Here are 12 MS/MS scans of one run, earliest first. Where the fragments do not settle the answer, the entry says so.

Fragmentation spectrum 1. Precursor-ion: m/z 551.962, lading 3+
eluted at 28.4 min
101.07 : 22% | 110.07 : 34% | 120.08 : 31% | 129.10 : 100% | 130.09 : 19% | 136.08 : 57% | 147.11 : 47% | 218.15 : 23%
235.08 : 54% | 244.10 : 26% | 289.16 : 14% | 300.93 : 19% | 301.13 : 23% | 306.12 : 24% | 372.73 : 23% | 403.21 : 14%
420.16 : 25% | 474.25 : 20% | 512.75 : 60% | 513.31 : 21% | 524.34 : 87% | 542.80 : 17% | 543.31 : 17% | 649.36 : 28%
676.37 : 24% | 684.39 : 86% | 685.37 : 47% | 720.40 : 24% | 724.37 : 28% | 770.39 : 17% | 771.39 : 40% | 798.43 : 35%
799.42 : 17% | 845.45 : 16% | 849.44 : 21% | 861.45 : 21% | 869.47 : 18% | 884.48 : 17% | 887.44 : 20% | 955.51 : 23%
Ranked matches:
1. KALEAYQEATDGTKK via the M+1 peak [fairly confident]
Elemental formula: C71H117N19O26
Monoisotopic mass: 1651.8417 Da
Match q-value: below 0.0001
Assignments:
  147.11 y1
  649.36 y6
  720.40 y7
  849.44 y8
  513.31 b5
  676.37 b6
  129.10 y1-H2O
  130.09 y1-NH3
  101.07 Imm-Q
  136.08 Imm-Y

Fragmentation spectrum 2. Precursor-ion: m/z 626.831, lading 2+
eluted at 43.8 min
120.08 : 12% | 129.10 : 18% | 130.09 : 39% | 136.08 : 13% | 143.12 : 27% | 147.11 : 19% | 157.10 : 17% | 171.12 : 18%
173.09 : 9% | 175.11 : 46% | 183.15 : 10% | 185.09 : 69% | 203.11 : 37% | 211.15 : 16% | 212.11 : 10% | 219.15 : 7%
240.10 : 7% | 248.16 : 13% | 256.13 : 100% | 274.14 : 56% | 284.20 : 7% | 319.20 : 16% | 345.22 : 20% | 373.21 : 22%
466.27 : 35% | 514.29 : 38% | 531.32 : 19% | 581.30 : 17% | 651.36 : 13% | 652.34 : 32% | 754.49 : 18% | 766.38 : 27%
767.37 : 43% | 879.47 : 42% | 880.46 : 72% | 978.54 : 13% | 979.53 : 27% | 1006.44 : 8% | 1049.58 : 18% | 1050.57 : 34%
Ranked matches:
1. TTAVLDAN(+0.98)FATK [confident]
Elemental formula: C55H89N13O20
Monoisotopic mass: 1251.6347 Da
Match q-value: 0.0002
Assignments:
  147.11 y1
  248.16 y2
  319.20 y3
  466.27 y4
  581.30 y5
  652.34 y6
  767.37 y7
  880.46 y8
  979.53 y9
  1050.57 y10
  203.11 b2
  274.14 b3
  373.21 b4
  129.10 y1-H2O
  130.09 y1-NH3
  185.09 b2-H2O
  256.13 b3-H2O
  175.11 a2
  345.22 a4
  143.12 int AV-CO
  171.12 int AV
  173.09 int TA
  284.20 int AVL
  120.08 Imm-F

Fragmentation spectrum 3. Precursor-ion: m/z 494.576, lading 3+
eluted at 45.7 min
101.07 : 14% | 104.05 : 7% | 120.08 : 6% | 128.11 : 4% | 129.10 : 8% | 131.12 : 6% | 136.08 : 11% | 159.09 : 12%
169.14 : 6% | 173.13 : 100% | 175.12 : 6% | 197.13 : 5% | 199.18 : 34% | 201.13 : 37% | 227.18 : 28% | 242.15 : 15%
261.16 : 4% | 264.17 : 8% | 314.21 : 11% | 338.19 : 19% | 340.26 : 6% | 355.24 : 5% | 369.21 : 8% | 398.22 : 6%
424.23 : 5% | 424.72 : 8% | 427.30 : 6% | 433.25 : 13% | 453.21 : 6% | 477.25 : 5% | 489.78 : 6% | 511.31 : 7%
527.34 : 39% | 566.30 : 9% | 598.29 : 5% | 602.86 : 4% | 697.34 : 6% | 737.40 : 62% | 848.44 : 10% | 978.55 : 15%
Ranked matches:
1. KNEPEWMLDYR via the M+1 peak [fairly confident]
Elemental formula: C66H97N17O20S
Monoisotopic mass: 1479.6816 Da
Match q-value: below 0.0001
Assignments:
  175.12 y1
  338.19 y2
  453.21 y3
  566.30 y4
  697.34 y5
  598.29 b5
  104.05 Imm-M
  136.08 Imm-Y
  159.09 Imm-W

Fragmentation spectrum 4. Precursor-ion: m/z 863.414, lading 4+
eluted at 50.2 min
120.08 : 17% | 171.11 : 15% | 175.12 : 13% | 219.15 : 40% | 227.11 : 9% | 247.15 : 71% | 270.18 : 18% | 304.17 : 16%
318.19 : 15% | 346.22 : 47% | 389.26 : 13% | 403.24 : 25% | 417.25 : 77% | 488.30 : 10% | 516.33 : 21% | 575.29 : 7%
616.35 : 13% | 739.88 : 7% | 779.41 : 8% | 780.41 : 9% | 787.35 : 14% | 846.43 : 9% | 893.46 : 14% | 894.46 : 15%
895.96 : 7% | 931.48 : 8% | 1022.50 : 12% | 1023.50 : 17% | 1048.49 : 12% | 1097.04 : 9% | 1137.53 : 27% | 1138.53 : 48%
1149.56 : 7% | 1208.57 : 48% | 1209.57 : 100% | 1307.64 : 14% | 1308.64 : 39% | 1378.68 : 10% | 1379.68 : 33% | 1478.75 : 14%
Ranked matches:
1. SAHDFTQPEMLDSEAVATETIKPEMTESQAR via the M+1 peak [fairly confident]
Elemental formula: C144H229N39O55S2
Monoisotopic mass: 3448.5763 Da
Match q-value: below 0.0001
Assignments:
  175.12 y1
  1048.49 y9
  846.43 y15++
  895.96 y16++
  931.48 y17++
  1097.04 y20++
  787.35 b7
  1137.53 b21++
  120.08 Imm-F

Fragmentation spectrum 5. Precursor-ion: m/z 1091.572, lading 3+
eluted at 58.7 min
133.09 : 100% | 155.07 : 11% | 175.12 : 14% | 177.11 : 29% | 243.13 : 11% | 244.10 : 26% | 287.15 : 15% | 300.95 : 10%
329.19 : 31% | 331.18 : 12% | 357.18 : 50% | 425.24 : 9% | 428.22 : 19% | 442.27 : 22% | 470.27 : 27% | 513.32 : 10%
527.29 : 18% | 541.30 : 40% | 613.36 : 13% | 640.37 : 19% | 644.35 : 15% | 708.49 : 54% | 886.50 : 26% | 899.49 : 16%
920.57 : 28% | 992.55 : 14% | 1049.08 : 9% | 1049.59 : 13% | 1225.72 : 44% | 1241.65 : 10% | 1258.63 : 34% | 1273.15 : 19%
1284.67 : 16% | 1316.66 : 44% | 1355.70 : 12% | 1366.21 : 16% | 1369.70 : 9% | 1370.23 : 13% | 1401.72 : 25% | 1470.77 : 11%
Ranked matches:
1. AGDLIAVSGM(+15.99)EDISVGETVADPAHPDPLPILR via the M+1 peak [fairly confident]
Elemental formula: C142H231N37O49S
Monoisotopic mass: 3270.6442 Da
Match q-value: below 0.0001
Assignments:
  175.12 y1
  708.49 y6
  920.57 y8
  1225.72 y11
  613.36 y11++
  899.49 y17++
  992.55 y19++
  1049.08 y20++
  1273.15 y24++
  1316.66 y25++
  1366.21 y26++
  1401.72 y27++
  244.10 b3
  357.18 b4
  470.27 b5
  541.30 b6
  640.37 b7
  1284.67 y25-CH4SO++
  329.19 a4
  442.27 a5
  1049.59 y20++ isotope

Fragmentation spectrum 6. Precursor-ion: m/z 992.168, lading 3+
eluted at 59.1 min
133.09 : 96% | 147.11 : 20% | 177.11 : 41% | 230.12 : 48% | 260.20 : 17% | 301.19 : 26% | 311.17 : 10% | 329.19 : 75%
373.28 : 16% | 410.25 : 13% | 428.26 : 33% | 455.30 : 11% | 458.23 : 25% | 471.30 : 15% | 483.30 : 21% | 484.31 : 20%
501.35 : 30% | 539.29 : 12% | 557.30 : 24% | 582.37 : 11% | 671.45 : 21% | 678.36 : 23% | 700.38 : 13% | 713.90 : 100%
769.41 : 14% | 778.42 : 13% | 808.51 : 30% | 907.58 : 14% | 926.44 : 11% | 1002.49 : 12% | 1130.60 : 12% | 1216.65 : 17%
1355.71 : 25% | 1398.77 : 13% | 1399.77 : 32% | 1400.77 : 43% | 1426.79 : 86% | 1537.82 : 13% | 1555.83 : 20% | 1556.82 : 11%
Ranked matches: no peptide assigned

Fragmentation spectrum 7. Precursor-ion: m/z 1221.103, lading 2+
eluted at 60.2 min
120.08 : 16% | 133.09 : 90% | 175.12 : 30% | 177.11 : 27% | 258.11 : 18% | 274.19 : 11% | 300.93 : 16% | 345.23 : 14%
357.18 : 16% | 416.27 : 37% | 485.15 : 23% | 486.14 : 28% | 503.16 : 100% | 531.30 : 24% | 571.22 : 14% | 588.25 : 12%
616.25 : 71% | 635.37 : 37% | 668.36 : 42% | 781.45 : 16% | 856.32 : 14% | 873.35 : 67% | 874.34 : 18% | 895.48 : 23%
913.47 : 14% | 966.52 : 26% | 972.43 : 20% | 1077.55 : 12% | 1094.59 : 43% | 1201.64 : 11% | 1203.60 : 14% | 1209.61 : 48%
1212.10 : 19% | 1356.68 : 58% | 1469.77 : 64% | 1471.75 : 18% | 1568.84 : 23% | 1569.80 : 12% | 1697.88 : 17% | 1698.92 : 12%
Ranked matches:
1. (+27.99)-MNNDIQEVLFDQANIHDAAVR [leaning]
Assignments:
  175.12 y1
  274.19 y2
  345.23 y3
  416.27 y4
  531.30 y5
  668.36 y6
  781.45 y7
  895.48 y8
  966.52 y9
  1094.59 y10
  1209.61 y11
  1356.68 y12
  1469.77 y13
  1568.84 y14
  1697.88 y15
  913.47 y16++
  503.16 b4
  616.25 b5
  873.35 b7
  972.43 b8
  1077.55 y10-NH3
  485.15 b4-H2O
  486.14 b4-NH3
  856.32 b7-NH3
  588.25 a5
  1212.10 parent-H2O++
  258.11 int QE
  357.18 int DIQ
  120.08 Imm-F

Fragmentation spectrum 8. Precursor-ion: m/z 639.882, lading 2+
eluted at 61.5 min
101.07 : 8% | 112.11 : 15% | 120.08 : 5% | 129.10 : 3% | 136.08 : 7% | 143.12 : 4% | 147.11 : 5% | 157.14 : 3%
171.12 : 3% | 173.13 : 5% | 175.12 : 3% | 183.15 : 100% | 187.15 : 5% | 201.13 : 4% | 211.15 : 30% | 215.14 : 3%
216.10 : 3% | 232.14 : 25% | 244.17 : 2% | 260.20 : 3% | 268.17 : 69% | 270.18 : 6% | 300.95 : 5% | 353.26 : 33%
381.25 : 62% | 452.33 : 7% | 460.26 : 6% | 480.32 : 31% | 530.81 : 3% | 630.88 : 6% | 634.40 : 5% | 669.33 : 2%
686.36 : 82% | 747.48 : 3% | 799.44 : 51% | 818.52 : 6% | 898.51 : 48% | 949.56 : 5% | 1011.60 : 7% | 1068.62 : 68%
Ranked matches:
1. (+26.02)-AIGLVIPELDGR [fairly confident]
Monoisotopic mass: 1277.7343 Da
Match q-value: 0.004
Assignments:
  175.12 y1
  232.14 y2
  460.26 y4
  686.36 y6
  799.44 y7
  898.51 y8
  1011.60 y9
  1068.62 y10
  211.15 b2
  268.17 b3
  381.25 b4
  480.32 b5
  669.33 y6-NH3
  183.15 a2
  353.26 a4
  452.33 a5
  630.88 parent-H2O++
  143.12 int IG-CO
  171.12 int IG
  270.18 int GLV

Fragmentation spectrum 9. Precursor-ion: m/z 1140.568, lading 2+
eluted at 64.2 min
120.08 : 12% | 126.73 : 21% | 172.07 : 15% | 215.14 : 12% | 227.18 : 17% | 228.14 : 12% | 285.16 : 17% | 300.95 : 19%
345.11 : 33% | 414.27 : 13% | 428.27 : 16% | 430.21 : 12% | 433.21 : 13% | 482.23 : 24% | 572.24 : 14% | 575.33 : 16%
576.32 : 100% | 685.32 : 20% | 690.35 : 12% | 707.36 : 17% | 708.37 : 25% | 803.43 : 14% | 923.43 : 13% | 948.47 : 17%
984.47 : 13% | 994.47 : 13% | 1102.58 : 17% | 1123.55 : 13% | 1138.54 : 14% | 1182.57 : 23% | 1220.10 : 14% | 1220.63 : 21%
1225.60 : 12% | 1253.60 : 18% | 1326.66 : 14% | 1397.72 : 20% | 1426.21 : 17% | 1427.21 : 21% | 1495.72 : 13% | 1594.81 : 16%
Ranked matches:
1. DNDINIVELASFSDDEILEK via the M+1 peak [fairly confident]
Elemental formula: C98H155N23O39
Monoisotopic mass: 2278.0853 Da
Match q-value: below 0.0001
Assignments:
  948.47 y8
  1182.57 y10
  1253.60 y11
  1495.72 y13
  1594.81 y14
  345.11 b3
  572.24 b5
  685.32 b6
  120.08 Imm-F

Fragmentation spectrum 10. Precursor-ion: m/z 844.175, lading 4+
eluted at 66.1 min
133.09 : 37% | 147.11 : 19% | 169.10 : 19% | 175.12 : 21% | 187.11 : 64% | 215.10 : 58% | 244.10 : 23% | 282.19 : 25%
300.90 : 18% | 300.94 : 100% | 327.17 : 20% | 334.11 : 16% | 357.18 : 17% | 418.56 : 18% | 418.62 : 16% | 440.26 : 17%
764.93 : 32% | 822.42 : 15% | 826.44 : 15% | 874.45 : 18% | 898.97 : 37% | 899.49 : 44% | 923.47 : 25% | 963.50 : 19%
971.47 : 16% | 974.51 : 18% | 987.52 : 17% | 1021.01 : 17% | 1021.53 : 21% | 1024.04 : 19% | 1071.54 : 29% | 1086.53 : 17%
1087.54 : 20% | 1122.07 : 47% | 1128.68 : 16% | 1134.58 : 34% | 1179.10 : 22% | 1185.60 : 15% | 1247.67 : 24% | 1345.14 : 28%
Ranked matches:
1. DVLDQLSDMITTDEPSDFKQELLDQIAHR via the M+1 peak [fairly confident]
Elemental formula: C144H230N38O53S
Monoisotopic mass: 3371.6191 Da
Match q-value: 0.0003
Assignments:
  175.12 y1
  898.97 y15++
  963.50 y16++
  1021.01 y17++
  1071.54 y18++
  1122.07 y19++
  1345.14 y23++
  1086.53 y28+++
  215.10 b2
  187.11 a2
  334.11 int SDM
  357.18 int LDQ

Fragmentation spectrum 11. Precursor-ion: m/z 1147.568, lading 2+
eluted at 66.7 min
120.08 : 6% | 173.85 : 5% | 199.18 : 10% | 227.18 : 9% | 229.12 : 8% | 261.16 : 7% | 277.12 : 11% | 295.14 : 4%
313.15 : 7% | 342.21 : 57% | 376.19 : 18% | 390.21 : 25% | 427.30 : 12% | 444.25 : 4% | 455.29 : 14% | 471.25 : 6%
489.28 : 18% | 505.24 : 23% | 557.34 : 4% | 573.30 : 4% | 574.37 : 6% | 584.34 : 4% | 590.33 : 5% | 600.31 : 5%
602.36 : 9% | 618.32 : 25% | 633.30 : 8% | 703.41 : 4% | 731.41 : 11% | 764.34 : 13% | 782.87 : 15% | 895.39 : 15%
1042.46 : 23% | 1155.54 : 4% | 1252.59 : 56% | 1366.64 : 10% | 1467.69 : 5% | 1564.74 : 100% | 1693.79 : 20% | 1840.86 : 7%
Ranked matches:
1. LIDLFEP(+15.99)TN(-17.03)PIFMMQDSGAR [tentative]
Assignments:
  390.21 y4
  633.30 y6
  764.34 y7
  895.39 y8
  1042.46 y9
  1155.54 y10
  1252.59 y11
  227.18 b2
  342.21 b3
  455.29 b4
  602.36 b5
  731.41 b6
  199.18 a2
  427.30 a4
  574.37 a5
  703.41 a6
  229.12 int ID
  261.16 int LF
  277.12 int FE
  376.19 int DLF
  489.28 int IDLF
  505.24 int DLFE
  120.08 Imm-F

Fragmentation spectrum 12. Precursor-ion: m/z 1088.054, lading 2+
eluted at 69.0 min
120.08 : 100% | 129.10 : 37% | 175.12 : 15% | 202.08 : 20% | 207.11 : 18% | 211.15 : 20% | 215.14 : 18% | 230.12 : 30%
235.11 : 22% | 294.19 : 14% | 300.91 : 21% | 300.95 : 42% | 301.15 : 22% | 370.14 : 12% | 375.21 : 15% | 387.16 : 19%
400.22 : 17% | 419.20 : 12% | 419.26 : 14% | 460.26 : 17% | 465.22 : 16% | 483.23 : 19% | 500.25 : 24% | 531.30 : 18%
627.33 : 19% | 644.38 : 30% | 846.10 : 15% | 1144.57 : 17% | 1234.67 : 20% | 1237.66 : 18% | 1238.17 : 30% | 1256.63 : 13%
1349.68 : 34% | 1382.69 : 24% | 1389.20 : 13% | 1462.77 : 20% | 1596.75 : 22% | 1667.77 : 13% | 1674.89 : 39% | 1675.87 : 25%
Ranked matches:
1. TQTM(+15.99)SFIDFQMAILADVAR via the M+1 peak [fairly confident]
Elemental formula: C95H152N24O30S2
Monoisotopic mass: 2173.0548 Da
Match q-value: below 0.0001
Assignments:
  175.12 y1
  460.26 y4
  531.30 y5
  644.38 y6
  1234.67 y11
  1349.68 y12
  1462.77 y13
  230.12 b2
  120.08 Imm-F

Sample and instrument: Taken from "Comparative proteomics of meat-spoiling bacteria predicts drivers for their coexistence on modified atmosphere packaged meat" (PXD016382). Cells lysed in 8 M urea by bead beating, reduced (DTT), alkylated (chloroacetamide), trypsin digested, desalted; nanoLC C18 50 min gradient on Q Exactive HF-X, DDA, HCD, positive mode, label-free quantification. Conditions of this sample: material: bacterial cells; medium: meat simulation medium; time: exponential growth phase. Proteins were digested with trypsin. Instrument and fragmentation method: Q Exactive HF-X, HCD.